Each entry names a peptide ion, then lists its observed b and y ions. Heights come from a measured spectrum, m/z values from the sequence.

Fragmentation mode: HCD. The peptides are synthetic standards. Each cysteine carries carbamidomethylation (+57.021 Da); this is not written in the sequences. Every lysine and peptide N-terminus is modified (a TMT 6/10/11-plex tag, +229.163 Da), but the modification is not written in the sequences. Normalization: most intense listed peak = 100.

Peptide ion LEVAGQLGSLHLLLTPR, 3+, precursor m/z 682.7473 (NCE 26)
175.119 / 14 [y1+]
272.172 / 21 [y2+]
343.254 / 12 [b1+]
373.219 / 38 [y3+]
425.269 / 68 [y7++]
472.297 / 7 [b2+]
481.811 / 13 [y8++]
486.303 / 28 [y4+]
525.327 / 16 [y9++]
553.838 / 25 [y10++]
571.365 / 15 [b3+]
599.388 / 56 [y5+]
610.380 / 25 [y11++]
642.402 / 24 [b4+]
667.885 / 100 [b11++]
699.424 / 15 [b5+]
712.472 / 66 [y6+]
724.427 / 82 [b12++]
780.969 / 57 [b13++]
827.482 / 53 [b6+]
837.511 / 51 [b14++]
849.531 / 71 [y7+]
852.494 / 9 [y16++]
888.035 / 24 [b15++]
940.567 / 15 [b7+]
962.615 / 7 [y8+]
1049.647 / 13 [y9+]
1084.620 / 16 [b9+]
1106.668 / 33 [y10+]
1197.704 / 21 [b10+]

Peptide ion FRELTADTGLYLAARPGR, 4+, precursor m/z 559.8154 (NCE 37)
175.119 / 19 [y1+]
267.173 / 14 [b2++]
278.669 / 5 [y5++]
314.188 / 10 [y6++]
329.193 / 38 [y3+]
331.695 / 14 [b3++]
370.730 / 10 [y7++]
377.239 / 10 [b1+]
388.237 / 5 [b4++]
438.761 / 5 [b5++]
452.262 / 19 [y8++]
474.279 / 5 [b6++]
508.804 / 10 [y9++]
531.793 / 76 [b7++]
537.314 / 38 [y10++]
556.331 / 10 [y5+]
582.317 / 10 [b8++]
587.838 / 90 [y11++]
610.827 / 100 [b9++]
627.369 / 19 [y6+]
636.690 / 10 [b15+++]
645.352 / 86 [y12++]
667.369 / 100 [b10++]
680.870 / 38 [y13++]
688.048 / 14 [b17+++]
731.394 / 24 [y14++]
740.453 / 10 [y7+]
748.901 / 52 [b11++]
787.936 / 14 [y15++]
805.443 / 10 [b12++]
852.457 / 10 [y16++]
903.516 / 5 [y8+]
1220.647 / 14 [b9+]
1333.731 / 10 [b10+]

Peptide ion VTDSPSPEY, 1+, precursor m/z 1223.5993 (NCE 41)
182.081 / 2 [y1+]
311.124 / 2 [y2+]
329.239 / 48 [b1+]
408.177 / 10 [y3+]
430.286 / 15 [b2+]
495.209 / 1 [y4+]
545.313 / 100 [b3+]
632.345 / 12 [b4+]
729.398 / 3 [b5+]
816.430 / 2 [b6+]

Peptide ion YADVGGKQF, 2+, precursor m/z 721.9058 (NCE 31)
393.234 / 29 [b1+]
464.271 / 20 [b2+]
575.337 / 24 [b7++]
579.298 / 100 [b3+]
639.366 / 45 [b8++]
651.403 / 6 [y3+]
678.366 / 23 [b4+]
708.424 / 12 [y4+]
735.387 / 12 [b5+]
765.446 / 40 [y5+]
792.409 / 7 [b6+]
864.514 / 76 [y6+]
979.541 / 24 [y7+]
1050.578 / 38 [y8+]